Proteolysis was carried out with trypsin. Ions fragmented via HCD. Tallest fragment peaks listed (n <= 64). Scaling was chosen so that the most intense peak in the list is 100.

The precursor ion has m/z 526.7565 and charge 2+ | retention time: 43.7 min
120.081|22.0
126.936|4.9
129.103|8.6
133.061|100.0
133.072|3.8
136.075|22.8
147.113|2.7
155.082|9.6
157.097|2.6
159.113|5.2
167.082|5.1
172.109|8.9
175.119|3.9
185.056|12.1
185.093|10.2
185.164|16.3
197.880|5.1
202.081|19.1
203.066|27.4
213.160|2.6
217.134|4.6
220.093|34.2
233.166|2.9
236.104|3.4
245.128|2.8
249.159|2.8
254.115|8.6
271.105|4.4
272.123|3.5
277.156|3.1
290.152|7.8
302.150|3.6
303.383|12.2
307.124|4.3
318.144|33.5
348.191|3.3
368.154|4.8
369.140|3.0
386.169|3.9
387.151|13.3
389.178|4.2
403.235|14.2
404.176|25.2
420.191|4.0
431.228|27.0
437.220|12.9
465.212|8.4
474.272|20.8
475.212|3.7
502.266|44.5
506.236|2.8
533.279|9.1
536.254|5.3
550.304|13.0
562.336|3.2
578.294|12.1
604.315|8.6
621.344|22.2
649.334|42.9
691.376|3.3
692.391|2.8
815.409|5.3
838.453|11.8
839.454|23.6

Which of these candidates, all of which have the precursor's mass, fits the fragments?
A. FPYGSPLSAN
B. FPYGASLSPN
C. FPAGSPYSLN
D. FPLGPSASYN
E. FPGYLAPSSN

Answer E: FPGYLAPSSN. The b and y ion matches total 3 for A, 4 for B, 2 for C, 2 for D and 10 for E.

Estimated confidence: very high
Labelled peaks:
m/z 120.081: immonium F
m/z 133.061: y1
m/z 136.075: immonium Y
m/z 155.082: int. PG
m/z 157.097: int. PS-CO
m/z 167.082: int. PS-H2O
m/z 185.093: int. PS
m/z 202.081: y2-H2O
m/z 203.066: y2-NH3
m/z 217.134: a2
m/z 220.093: y2
m/z 245.128: b2
m/z 249.159: int. YL-CO
m/z 254.115: int. PSS-H2O
m/z 272.123: int. PSS
m/z 277.156: int. YL
m/z 302.150: b3
m/z 307.124: y3
m/z 318.144: int. PGY
m/z 348.191: int. YLA
m/z 386.169: y4-H2O
m/z 387.151: y4-NH3
m/z 404.176: y4
m/z 431.228: int. PGYL
m/z 437.220: a4
m/z 465.212: b4
m/z 475.212: y5
m/z 502.266: int. PGYLA
m/z 550.304: a5
m/z 578.294: b5
m/z 649.334: b6
m/z 815.409: b8-H2O